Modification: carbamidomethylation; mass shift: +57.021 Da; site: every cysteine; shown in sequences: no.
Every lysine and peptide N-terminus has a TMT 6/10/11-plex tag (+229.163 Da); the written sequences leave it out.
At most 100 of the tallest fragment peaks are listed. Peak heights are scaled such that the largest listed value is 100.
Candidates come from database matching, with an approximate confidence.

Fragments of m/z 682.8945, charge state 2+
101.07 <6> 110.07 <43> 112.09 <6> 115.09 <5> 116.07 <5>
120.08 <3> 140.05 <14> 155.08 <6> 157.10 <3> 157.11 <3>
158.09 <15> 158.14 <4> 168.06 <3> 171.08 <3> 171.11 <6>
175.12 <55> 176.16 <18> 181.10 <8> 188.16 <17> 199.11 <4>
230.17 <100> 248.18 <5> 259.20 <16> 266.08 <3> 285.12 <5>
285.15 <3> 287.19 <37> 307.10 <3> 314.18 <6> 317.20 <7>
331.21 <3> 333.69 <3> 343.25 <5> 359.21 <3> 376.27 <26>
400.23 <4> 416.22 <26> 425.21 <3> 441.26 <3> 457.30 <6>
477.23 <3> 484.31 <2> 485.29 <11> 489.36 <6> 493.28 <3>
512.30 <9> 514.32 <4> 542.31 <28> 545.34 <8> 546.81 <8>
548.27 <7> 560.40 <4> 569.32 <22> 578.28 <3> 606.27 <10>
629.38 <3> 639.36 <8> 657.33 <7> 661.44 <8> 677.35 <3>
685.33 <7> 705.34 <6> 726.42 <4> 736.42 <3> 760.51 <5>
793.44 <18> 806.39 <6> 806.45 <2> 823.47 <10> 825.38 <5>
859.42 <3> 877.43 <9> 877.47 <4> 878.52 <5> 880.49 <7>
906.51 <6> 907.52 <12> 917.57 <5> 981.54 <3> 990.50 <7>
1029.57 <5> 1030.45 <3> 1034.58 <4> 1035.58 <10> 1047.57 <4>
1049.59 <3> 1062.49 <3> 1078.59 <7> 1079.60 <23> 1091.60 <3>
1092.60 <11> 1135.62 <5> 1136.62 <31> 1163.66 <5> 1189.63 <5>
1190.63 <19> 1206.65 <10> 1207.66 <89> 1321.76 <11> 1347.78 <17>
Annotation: 175.12: y1 +R | 331.21: y3 +GV | 629.38: y6 +GLQ | 726.42: y7 +P | 823.47: y8 +P | 880.49: y9 +G | 981.54: y10 +T | 1078.59: y11 +P | 287.19: b1 +G | 485.29: b3 +PT | 542.31: b4 +G | 639.36: b5 +P | 736.42: b6 +P | 793.44: b7 +G | 1034.58: b9 +LQ | 1091.60: b10 +G | 157.11: y1-18 | 158.09: y1-17 | 314.18: y3-17 | 806.45: y8-17 | 259.20: a1 | 457.30: a3 | 514.32: a4 | 285.15: int. QGV | 493.28: int. PPGLQ | 101.07: imm. Q | 112.09: imm. R-17 | 230.17: tag ion
Top hit: GPTGPPGLQGVR
Posterior probability: 0.99
Mods: only the fixed ones; Monoisotopic mass: 1363.7775 Da; Intensity explained: 36%; Bond coverage: 10 of 11; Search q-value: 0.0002; Source protein: Uncharacterized protein (NEMVEDRAFT_v1g204742, A7S046); Taxon: Nematostella vectensis

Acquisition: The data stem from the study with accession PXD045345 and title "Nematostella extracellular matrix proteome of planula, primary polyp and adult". The sample is from Nematostella vectensis. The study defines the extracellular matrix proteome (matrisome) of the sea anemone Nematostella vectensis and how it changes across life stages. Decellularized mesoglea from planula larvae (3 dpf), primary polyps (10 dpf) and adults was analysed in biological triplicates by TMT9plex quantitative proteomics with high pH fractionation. The sample: material: decellularized mesoglea (extracellular matrix). The protease used was trypsin. For these measurements the instrument was Q Exactive.